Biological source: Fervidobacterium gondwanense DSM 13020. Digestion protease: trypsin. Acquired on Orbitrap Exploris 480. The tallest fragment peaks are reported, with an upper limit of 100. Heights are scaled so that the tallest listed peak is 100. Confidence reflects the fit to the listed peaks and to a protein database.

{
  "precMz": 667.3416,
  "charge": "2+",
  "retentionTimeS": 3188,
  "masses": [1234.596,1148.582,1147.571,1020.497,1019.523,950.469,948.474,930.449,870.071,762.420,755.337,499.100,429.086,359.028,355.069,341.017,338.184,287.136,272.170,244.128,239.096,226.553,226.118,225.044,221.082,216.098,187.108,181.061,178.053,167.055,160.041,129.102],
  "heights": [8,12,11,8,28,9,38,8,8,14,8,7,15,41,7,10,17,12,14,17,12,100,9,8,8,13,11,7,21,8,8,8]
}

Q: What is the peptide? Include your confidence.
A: VSGAAGETFEIPR (firm, 99%)

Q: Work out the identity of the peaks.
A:
ion	m/z
y2	272.170
y6	762.420
y8	948.474
y9	1019.523
y11	1147.571
y12	1234.596
b2	187.108
b3	244.128
b3-H2O	226.118
SGA internal	216.098
SGAA internal	287.136
y11 isotope	1148.582

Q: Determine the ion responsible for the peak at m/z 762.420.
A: The peak at m/z 762.420 is assigned to y6, which represents the last 6 residues (TFEIPR), charge 1+.